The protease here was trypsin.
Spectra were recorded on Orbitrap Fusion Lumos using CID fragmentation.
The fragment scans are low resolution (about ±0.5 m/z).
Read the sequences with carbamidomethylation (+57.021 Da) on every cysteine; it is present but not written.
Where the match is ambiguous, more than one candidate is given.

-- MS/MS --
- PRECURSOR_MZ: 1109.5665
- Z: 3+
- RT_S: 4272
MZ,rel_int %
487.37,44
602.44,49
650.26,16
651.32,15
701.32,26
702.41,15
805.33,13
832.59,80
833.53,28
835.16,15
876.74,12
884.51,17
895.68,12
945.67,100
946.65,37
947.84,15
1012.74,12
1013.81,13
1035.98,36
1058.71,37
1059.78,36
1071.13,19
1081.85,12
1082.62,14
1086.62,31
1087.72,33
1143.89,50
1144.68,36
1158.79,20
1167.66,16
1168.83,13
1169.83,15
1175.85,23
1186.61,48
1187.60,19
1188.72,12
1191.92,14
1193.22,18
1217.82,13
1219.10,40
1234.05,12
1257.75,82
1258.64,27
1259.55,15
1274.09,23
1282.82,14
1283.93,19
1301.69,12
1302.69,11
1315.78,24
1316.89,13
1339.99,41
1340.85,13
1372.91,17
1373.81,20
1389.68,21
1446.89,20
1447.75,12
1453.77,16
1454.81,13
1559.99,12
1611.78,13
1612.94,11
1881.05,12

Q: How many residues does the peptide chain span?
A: 30 residues.

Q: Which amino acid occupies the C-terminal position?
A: Residue: arginine (R).

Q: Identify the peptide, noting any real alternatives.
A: GCDAFVIQSHAAPVNEALMEQLIMVDALKR (prob. 99%)

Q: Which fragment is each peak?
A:
487.37 → y4
602.44 → y5
832.59 → y7
945.67 → y8
1058.71 → y9
1315.78 → y11
1446.89 → y12
1559.99 → y13
1035.98 → y18²⁺
1219.10 → y22²⁺
1282.82 → y23²⁺
650.26 → b6
1186.61 → b11
1257.75 → b12
1453.77 → b14
884.51 → b17²⁺
1881.05 → b18
1191.92 → b22²⁺
1169.83 → y10-NH3
1071.13 → y19²⁺ or b20²⁺
833.53 → y7 M+1
946.65 → y8 M+1
1187.60 → b11 M+1
1258.64 → b12 M+1
1316.89 → y11 M+1
1447.75 → y12 M+1
1454.81 → b14 M+1

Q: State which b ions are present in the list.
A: b6, b11, b12, b14, b17, b18 and b22.

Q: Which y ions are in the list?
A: y4, y5, y7, y8, y9, y11, y12, y13, y18, y22 and y23.

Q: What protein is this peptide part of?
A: Ribose-phosphate pyrophosphokinase (prs, U1F756), residues 58 to 87.